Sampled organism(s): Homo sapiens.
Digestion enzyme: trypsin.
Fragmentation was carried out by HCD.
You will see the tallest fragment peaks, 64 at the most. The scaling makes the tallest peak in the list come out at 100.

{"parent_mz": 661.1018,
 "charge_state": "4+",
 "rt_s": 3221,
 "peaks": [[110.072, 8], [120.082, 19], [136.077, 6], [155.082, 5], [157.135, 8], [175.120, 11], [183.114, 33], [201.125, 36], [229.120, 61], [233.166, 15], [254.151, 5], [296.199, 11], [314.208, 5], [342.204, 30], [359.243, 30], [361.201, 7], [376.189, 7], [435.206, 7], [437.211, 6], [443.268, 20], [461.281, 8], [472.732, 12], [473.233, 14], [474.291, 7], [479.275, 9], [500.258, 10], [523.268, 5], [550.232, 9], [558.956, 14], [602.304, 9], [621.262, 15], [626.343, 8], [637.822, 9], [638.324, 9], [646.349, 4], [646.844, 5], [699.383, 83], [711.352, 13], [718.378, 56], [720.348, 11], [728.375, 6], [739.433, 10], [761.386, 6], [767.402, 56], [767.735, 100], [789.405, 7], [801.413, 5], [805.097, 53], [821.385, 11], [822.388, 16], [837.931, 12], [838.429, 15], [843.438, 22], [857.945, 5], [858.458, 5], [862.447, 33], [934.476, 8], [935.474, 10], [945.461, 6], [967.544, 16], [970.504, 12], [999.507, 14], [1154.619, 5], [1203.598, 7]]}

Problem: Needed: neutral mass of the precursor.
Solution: Result 2640.378 Da; calc: (m/z − 1.00728) × 4.

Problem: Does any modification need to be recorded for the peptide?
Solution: Nope.

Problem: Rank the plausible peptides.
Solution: LDLFGRPPAPGVFAGFHYPQDLAR
Probability: 0.99

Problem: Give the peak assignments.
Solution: {"y21(3+)+i": 767.735, "y6": 699.383, "b2": 229.120, "y20(3+)": 718.378, "y21(3+)": 767.402, "y22(3+)": 805.097, "a2": 201.125, "y7": 862.447, "y3": 359.243, "b3": 342.204, "y23(3+)": 843.438, "imm. F": 120.082, "b9": 967.544, "y15(2+)+i": 838.429, "y8": 999.507, "y15(3+)": 558.956, "y12(2+)": 711.352, "y15(2+)": 837.931, "y18(2+)": 970.504, "y1": 175.120, "y8(2+)": 500.258, "y10(2+)": 602.304, "y11(2+)+i": 638.324, "y11(2+)": 637.822, "imm. H": 110.072, "y14(2+)": 789.405, "internal-DLF": 376.189, "y10": 1203.598, "internal-FGR": 361.201, "imm. Y": 136.077, "internal-PG": 155.082, "internal-PGV": 254.151, "a3": 314.208}

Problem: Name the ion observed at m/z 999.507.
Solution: The annotation at m/z 999.507 is y8, which stands for the last 8 residues (HYPQDLAR), charge 1+.

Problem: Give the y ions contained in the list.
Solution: y1, y3, y6, y7, y8, y10, y11, y12, y14, y15, y18, y20, y21, y22 and y23.